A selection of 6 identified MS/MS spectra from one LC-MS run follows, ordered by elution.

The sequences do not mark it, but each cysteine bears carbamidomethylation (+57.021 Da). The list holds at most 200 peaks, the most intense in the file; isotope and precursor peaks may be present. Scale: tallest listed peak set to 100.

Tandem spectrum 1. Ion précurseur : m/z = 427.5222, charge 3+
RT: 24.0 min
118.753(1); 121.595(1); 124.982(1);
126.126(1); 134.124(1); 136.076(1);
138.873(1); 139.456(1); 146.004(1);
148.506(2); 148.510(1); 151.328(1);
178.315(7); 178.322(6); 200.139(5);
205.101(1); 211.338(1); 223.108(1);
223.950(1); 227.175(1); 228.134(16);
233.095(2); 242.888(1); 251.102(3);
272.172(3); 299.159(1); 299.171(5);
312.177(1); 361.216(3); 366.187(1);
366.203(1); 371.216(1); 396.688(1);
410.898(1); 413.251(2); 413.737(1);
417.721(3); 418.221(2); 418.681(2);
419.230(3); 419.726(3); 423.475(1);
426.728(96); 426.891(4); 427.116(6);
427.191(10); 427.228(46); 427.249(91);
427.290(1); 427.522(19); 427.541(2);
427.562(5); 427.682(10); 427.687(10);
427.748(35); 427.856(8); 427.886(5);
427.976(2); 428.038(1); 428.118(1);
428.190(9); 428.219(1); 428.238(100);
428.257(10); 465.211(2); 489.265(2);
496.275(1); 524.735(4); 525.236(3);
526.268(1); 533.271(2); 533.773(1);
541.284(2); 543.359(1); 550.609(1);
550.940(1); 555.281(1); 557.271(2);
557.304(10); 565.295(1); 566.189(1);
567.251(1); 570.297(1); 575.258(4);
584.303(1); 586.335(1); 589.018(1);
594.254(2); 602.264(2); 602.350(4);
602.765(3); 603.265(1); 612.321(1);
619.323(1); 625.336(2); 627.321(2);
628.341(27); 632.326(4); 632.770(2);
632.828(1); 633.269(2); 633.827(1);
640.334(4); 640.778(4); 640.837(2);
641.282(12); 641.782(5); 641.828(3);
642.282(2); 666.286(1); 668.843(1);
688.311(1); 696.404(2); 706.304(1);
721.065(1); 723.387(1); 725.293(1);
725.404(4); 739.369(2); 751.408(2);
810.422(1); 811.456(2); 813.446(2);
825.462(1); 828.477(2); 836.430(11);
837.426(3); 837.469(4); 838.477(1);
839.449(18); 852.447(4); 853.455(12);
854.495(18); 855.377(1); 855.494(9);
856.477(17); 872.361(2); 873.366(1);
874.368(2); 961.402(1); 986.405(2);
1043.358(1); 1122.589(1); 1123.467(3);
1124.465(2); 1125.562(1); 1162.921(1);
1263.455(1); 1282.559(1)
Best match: MTASGEMFNHR
Estimated confidence: 90%
Explained intensity: 7%
Precursor neutral mass: 1279.545 Da
Annotation: 205.101 is a2; 233.095 is b2; 312.177 is y2; 427.522 is prec^3+; 465.211 is c5; 524.735 is y9^2+; 525.236 is y9^2+ 13C; 555.281 is y4-H2O; 557.271 is z4; 567.251 is z10^2+; 575.258 is y10^2+; 594.254 is c6; 640.778 is prec^2+; 688.311 is z5; 725.293 is c7; 872.361 is c8; 873.366 is c8 13C; 874.368 is z7; 961.402 is z8; 986.405 is c9; 1123.467 is c10; 1124.465 is c10 13C

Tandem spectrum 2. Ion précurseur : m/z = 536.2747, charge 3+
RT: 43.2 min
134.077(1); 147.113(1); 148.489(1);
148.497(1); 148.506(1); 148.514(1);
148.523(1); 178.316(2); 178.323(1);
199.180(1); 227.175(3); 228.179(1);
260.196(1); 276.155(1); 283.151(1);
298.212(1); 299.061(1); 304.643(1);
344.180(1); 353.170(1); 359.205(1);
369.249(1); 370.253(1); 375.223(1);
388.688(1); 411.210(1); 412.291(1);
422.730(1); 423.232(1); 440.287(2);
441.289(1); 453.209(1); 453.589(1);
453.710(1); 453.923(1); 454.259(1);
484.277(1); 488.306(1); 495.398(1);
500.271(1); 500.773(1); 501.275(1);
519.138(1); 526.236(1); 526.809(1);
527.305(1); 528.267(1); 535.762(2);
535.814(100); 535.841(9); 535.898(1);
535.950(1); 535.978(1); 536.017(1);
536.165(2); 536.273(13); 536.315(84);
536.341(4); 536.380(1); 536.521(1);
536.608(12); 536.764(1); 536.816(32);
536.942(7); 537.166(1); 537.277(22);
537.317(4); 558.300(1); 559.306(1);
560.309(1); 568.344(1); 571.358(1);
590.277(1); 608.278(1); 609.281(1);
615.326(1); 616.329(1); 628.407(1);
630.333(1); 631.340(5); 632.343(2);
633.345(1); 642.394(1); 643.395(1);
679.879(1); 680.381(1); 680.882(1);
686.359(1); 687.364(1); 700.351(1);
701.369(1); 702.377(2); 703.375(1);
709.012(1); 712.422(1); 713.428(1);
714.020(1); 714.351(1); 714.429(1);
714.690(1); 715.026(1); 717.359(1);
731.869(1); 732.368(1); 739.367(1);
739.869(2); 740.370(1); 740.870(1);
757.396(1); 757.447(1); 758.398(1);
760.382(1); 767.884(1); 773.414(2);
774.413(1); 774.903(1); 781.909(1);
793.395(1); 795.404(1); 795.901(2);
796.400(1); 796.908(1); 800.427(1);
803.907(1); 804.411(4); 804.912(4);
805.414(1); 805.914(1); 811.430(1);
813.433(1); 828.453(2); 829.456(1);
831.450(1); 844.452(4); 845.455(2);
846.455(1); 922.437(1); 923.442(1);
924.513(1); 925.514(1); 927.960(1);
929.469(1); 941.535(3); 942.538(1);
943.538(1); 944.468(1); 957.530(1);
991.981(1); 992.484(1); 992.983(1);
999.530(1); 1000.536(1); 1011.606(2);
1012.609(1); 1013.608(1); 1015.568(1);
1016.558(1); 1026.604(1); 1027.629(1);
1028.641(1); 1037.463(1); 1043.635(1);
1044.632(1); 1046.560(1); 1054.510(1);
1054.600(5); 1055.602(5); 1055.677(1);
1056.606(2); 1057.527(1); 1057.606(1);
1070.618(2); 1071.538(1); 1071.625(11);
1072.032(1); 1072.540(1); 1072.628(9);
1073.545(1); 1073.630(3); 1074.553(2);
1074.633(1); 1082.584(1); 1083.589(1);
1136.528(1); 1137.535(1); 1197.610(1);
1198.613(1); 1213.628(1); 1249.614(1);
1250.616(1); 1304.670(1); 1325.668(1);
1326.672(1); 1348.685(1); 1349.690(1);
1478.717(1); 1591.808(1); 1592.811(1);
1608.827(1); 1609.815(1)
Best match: AGHQDVPAEDVIVEK
Estimated confidence: 99%
Explained intensity: 8%
Precursor neutral mass: 1605.802 Da
Annotation: 147.113 is y1; 276.155 is y2; 283.151 is c3; 304.643 is b6^2+; 353.170 is b7^2+; 359.205 is z3; 375.223 is y3; 388.688 is b8^2+; 411.210 is c4; 453.209 is b9^2+; 453.710 is b9^2+ 13C; 488.306 is y4; 500.271 is y9^2+; 500.773 is y9^2+ 13C; 501.275 is y9^2+ 13C2; 526.236 is c5; 536.273 is prec^3+; 571.358 is z5; 608.278 is b6; 609.281 is b6 13C; 731.869 is z13^2+; 732.368 is z13^2+ 13C; 739.367 is c14^2+; 739.869 is c14^2+ 13C; 740.370 is c14^2+ 13C2; 740.870 is c14^2+ 13C3; 760.382 is z14^2+; 803.907 is prec^2+; 813.433 is y7-H2O; 831.450 is y7; 922.437 is c9; 923.442 is c9 13C; 999.530 is y9; 1000.536 is y9 13C; 1037.463 is c10; 1082.584 is z10; 1083.589 is z10+H; 1136.528 is c11; 1137.535 is c11 13C; 1197.610 is z11; 1198.613 is z11+H; 1213.628 is y11; 1249.614 is c12; 1250.616 is c12 13C; 1325.668 is z12; 1326.672 is z12+H; 1348.685 is c13; 1349.690 is c13 13C
Probable co-eluting peptide: LLAAAGAQDLK [z=2] - 227.175 is b2; 260.196 is y2; 298.212 is b3; 369.249 is b4; 440.287 is b5; 568.344 is b7; 631.340 is y6; 702.377 is y7; 773.414 is y8; 811.430 is b9; 844.452 is y9; 924.513 is b10; 957.530 is y10

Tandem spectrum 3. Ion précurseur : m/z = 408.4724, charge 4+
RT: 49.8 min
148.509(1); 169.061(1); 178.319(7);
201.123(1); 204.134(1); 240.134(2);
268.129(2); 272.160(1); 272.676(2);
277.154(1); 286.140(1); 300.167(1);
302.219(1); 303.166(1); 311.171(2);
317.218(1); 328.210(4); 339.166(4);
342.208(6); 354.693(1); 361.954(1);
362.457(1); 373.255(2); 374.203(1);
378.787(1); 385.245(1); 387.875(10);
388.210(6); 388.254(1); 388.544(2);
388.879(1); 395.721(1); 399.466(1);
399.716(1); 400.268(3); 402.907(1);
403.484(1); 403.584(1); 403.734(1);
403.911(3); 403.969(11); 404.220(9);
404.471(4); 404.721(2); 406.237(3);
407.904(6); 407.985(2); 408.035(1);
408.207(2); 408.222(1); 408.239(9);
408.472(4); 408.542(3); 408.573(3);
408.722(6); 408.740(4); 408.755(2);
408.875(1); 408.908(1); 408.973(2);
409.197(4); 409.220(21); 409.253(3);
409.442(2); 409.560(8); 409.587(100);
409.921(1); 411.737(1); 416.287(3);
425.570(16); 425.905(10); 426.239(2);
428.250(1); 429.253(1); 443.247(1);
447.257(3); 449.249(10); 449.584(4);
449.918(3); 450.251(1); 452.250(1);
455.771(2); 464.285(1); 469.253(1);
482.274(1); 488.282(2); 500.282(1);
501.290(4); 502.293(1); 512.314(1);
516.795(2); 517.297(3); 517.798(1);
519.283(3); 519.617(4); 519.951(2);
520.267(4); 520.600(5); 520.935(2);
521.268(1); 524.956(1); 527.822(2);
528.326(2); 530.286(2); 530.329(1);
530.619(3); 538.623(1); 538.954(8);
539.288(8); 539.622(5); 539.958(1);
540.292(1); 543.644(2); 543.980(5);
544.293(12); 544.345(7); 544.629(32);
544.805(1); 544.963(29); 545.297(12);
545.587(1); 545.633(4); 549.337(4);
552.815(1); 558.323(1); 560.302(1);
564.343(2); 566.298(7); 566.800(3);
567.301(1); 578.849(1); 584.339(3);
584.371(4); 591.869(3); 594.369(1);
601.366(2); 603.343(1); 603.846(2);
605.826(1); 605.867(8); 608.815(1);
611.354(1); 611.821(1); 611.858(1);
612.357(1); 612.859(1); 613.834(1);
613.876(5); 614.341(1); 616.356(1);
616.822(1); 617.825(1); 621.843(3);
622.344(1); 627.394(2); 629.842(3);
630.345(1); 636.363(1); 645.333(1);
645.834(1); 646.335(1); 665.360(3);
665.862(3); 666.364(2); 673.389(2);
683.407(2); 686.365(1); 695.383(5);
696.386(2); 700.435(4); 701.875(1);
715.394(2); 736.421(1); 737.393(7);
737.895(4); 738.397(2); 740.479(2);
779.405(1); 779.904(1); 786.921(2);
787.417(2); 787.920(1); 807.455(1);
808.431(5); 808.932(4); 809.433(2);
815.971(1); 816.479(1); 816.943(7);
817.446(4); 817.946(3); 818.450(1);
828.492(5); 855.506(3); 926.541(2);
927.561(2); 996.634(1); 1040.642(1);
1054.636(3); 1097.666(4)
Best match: EGVALAHDALHTGLAR
Estimated confidence: 99%
Explained intensity: 29%
Precursor neutral mass: 1629.860 Da
Annotation: 169.061 is b2-H2O; 268.129 is b3-H2O; 272.160 is int TGL; 286.140 is b3; 303.166 is c3; 339.166 is b4-H2O; 361.954 is y14^4+; 374.203 is c4; 387.875 is y11^3+; 388.210 is y11^3+ 13C; 388.544 is y11^3+ 13C2; 388.879 is y11^3+ 13C3; 403.969 is prec-H2O^4+; 404.220 is prec-H2O^4+ 13C; 404.471 is prec-H2O^4+ 13C2; 404.721 is prec-H2O^4+ 13C3; 408.472 is prec^4+; 408.722 is prec^4+ 13C; 409.220 is int LHTG; 411.737 is z8^2+; 425.570 is y12^3+; 425.905 is y12^3+ 13C; 426.239 is y12^3+ 13C2; 449.249 is y13^3+; 449.584 is y13^3+ 13C; 449.918 is y13^3+ 13C2; 450.251 is y13^3+ 13C3; 452.250 is b5-H2O; 469.253 is z9^2+; 482.274 is y14^3+; 500.282 is y5-NH3; 501.290 is z5; 502.293 is z5 13C; 544.293 is prec^3+; 558.323 is c6; 566.298 is c11^2+; 566.800 is c11^2+ 13C; 567.301 is c11^2+ 13C2; 616.822 is c12^2+; 629.842 is z12^2+; 630.345 is z12^2+ 13C; 636.363 is y6-H2O; 645.333 is c13^2+; 645.834 is c13^2+ 13C; 646.335 is c13^2+ 13C2; 665.360 is z13^2+; 665.862 is z13^2+ 13C; 666.364 is z13^2+ 13C2; 695.383 is c7; 696.386 is c7 13C; 701.875 is c14^2+; 737.393 is c15^2+; 737.895 is c15^2+ 13C; 738.397 is c15^2+ 13C2

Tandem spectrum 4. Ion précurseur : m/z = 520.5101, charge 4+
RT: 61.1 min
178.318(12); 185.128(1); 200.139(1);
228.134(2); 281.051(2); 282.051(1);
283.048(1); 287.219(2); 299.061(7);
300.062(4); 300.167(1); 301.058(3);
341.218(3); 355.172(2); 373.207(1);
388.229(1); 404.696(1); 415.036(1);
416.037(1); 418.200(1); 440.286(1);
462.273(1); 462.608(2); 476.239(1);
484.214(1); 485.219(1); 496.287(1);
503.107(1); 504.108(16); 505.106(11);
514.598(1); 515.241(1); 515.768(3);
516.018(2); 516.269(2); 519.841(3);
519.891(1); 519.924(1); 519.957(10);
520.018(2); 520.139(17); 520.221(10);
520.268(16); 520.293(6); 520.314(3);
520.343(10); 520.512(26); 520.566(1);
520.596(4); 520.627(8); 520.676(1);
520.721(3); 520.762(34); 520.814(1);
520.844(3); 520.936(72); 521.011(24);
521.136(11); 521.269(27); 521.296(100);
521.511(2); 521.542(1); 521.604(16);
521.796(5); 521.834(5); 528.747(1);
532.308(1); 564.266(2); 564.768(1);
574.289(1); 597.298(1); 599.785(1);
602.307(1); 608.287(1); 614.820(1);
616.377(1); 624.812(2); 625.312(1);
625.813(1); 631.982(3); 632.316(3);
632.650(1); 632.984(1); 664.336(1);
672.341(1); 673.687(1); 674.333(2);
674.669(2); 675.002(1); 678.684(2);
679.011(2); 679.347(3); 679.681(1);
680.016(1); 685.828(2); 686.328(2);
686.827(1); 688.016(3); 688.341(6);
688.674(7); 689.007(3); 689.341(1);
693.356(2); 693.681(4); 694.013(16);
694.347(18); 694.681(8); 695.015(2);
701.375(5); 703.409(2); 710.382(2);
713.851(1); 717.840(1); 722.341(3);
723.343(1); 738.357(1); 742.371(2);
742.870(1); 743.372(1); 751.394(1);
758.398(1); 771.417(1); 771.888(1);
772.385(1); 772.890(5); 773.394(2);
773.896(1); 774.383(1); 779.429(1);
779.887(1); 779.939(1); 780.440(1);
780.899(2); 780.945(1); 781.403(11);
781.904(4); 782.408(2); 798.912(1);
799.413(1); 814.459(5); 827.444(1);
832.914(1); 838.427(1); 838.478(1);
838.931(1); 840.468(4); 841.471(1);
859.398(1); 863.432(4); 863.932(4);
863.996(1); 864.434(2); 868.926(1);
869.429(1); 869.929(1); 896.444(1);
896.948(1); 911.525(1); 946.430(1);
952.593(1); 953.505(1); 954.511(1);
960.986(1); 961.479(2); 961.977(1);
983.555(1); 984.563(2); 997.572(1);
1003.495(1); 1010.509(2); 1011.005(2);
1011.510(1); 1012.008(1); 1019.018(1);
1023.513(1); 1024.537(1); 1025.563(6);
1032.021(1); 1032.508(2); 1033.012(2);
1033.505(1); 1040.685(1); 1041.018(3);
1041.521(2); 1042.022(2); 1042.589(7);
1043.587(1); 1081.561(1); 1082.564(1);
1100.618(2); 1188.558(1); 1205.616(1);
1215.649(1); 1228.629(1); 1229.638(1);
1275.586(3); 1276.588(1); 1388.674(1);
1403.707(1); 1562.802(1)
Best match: HAEEILKDAGFNAWHNAR
Estimated confidence: 90%
Explained intensity: 8%
Precursor neutral mass: 2078.011 Da
Annotation: 355.172 is c3; 484.214 is c4; 485.219 is c4 13C; 520.512 is prec^4+; 528.747 is z9^2+; 564.266 is z10^2+; 564.768 is z10^2+ 13C; 597.298 is c5; 614.820 is c11^2+; 710.382 is c6; 738.357 is z6; 742.371 is z13^2+; 742.870 is z13^2+ 13C; 743.372 is z13^2+ 13C2; 798.912 is z14^2+; 799.413 is z14^2+ 13C; 838.478 is c7; 863.432 is z15^2+; 863.932 is z15^2+ 13C; 864.434 is z15^2+ 13C2; 868.926 is c15^2+; 869.429 is c15^2+ 13C; 869.929 is c15^2+ 13C2; 953.505 is c8; 954.511 is c8 13C; 1081.561 is c10; 1082.564 is c10 13C; 1228.629 is c11; 1229.638 is c11 13C

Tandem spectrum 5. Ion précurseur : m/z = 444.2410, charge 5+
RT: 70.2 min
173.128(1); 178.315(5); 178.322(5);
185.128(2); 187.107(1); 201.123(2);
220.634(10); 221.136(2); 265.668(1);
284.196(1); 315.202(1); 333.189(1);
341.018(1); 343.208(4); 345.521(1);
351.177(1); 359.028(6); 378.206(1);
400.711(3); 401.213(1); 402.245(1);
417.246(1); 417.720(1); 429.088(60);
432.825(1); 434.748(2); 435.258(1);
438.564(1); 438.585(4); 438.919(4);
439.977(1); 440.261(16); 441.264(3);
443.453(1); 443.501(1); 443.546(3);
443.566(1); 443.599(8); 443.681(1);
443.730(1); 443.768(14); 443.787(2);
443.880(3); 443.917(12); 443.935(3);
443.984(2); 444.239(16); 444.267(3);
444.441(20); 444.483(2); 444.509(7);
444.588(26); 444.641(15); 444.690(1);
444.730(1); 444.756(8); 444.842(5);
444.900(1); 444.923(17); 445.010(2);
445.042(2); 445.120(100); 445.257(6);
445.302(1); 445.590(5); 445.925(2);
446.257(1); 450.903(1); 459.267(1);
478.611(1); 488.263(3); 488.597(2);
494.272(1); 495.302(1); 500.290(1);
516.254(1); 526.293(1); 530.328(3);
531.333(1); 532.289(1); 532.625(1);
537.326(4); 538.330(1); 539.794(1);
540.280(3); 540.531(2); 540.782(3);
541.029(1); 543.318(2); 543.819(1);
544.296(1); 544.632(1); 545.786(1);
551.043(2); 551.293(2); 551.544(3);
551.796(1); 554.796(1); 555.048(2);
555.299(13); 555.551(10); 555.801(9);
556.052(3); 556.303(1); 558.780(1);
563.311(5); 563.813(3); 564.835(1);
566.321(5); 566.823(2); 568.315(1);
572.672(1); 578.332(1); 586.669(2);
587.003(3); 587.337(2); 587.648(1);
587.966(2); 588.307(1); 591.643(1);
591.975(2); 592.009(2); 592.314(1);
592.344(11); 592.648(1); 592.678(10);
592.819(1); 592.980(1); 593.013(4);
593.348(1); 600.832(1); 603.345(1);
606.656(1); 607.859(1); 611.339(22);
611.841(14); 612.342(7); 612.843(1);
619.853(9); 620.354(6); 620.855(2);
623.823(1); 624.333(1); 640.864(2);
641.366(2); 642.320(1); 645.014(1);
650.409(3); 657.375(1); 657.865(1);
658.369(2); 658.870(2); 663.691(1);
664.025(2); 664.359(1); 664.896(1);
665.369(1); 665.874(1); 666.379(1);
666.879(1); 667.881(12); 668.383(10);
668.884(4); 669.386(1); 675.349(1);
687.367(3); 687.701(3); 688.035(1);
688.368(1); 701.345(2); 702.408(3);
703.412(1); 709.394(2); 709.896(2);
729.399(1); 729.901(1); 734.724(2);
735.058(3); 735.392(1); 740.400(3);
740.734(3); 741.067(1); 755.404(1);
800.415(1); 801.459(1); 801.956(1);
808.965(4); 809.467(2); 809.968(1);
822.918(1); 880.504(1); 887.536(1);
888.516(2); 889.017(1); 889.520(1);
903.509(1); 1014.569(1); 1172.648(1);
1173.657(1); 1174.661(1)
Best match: LDRGEAILSLDLSGHSLHQR
Estimated confidence: 90%
Explained intensity: 9%
Precursor neutral mass: 2216.169 Da
Annotation: 201.123 is a2; 345.521 is y9^3+; 378.206 is b7^2+; 402.245 is c3; 417.720 is y7^2+; 434.748 is b8^2+; 444.239 is prec^5+; 444.441 is prec^5+ 13C; 459.267 is c4; 488.263 is y13^3+; 488.597 is y13^3+ 13C; 526.293 is b10-NH3^2+; 532.289 is c15^3+; 532.625 is c15^3+ 13C; 555.048 is prec^4+; 600.832 is c11^2+; 623.823 is z11^2+; 624.333 is z5; 642.320 is b6; 657.375 is c12^2+; 663.691 is y18^3+; 664.025 is y18^3+ 13C; 664.359 is y18^3+ 13C2; 675.349 is y12^2+; 687.367 is c19^3+; 687.701 is c19^3+ 13C; 688.035 is c19^3+ 13C2; 688.368 is c19^3+ 13C3; 755.404 is b7

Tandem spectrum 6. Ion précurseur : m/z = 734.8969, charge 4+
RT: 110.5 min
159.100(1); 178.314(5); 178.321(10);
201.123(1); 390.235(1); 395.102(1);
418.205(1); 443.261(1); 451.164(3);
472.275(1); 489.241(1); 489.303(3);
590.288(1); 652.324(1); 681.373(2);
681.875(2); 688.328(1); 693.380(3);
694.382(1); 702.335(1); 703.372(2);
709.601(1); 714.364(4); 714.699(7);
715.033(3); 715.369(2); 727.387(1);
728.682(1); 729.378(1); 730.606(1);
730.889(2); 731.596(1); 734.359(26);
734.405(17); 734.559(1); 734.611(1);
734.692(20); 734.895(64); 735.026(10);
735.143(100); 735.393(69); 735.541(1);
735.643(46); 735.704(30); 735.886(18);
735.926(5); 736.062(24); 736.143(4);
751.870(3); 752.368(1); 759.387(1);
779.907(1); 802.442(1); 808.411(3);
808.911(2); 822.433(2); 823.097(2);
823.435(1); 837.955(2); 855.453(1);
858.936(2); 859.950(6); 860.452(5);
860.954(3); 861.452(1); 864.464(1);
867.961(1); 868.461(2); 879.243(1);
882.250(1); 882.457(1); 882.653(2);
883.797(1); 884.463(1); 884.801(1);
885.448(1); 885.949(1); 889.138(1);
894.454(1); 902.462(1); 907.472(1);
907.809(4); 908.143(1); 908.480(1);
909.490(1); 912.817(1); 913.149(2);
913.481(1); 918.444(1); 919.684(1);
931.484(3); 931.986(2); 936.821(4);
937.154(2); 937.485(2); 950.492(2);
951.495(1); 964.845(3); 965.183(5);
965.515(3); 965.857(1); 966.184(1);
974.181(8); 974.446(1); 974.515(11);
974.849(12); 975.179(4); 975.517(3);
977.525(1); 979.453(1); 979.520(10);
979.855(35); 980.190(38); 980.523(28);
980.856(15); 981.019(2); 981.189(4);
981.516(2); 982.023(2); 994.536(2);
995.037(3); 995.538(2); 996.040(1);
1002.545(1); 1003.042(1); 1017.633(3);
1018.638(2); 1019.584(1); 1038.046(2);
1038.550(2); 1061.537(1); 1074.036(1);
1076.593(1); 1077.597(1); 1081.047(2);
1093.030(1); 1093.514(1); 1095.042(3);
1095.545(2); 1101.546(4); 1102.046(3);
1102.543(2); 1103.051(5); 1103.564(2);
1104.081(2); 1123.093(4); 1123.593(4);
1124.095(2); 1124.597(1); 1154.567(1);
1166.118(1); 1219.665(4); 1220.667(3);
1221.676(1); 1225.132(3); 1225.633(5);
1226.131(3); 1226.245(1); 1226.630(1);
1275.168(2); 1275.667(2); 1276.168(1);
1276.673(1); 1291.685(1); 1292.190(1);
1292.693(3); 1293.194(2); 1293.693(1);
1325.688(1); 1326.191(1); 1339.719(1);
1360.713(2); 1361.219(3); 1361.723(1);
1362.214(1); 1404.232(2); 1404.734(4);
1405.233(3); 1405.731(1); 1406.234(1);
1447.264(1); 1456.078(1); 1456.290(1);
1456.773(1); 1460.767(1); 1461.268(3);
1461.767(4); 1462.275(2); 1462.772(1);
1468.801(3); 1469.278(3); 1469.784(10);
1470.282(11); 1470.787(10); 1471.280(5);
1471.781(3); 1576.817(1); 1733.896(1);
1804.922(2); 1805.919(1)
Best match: ISATVYPGGSGIVDIEREVNLGQPIHSK
Estimated confidence: 90%
Explained intensity: 43%
Precursor neutral mass: 2935.558 Da
Annotation: 201.123 is b2; 390.235 is c4; 472.275 is b5; 489.303 is c5; 681.373 is z12^2+; 681.875 is z12^2+ 13C; 693.380 is z6; 694.382 is z6+H; 734.895 is prec^4+; 735.143 is prec^4+ 13C; 735.393 is prec^4+ 13C2; 735.643 is prec^4+ 13C3; 802.442 is z14^2+; 822.433 is y23^3+; 855.453 is y24^3+; 859.950 is z15^2+; 860.452 is z15^2+ 13C; 860.954 is z15^2+ 13C2; 861.452 is z15^2+ 13C3; 867.961 is y15^2+; 868.461 is y15^2+ 13C; 883.797 is z25^3+; 889.138 is y25^3+; 912.817 is y26^3+; 913.149 is y26^3+ 13C; 913.481 is y26^3+ 13C2; 931.484 is c18^2+; 931.986 is c18^2+ 13C; 950.492 is c10; 951.495 is c10 13C; 979.520 is prec^3+; 994.536 is z18^2+; 995.037 is z18^2+ 13C; 995.538 is z18^2+ 13C2; 996.040 is z18^2+ 13C3; 1002.545 is y18^2+; 1003.042 is y18^2+ 13C; 1038.046 is c20^2+; 1038.550 is c20^2+ 13C; 1076.593 is z10; 1077.597 is z10+H; 1123.093 is c22^2+; 1123.593 is c22^2+ 13C; 1124.095 is c22^2+ 13C2; 1124.597 is c22^2+ 13C3; 1219.665 is c13; 1220.667 is c13 13C; 1221.676 is c13 13C2; 1225.132 is z23^2+; 1225.633 is z23^2+ 13C; 1226.131 is z23^2+ 13C2; 1226.630 is z23^2+ 13C3; 1275.168 is b25-NH3^2+; 1275.667 is b25-NH3^2+ 13C; 1276.168 is b25-NH3^2+ 13C2; 1276.673 is b25-NH3^2+ 13C3; 1360.713 is c26^2+; 1361.219 is c26^2+ 13C; 1361.723 is c26^2+ 13C2; 1362.214 is c26^2+ 13C3; 1404.232 is c27^2+; 1404.734 is c27^2+ 13C; 1405.233 is c27^2+ 13C2; 1405.731 is c27^2+ 13C3; 1576.817 is c16

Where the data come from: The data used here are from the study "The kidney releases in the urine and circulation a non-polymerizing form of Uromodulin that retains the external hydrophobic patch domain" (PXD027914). Proteolysis: trypsin. MS/MS fragmentation: EThcD.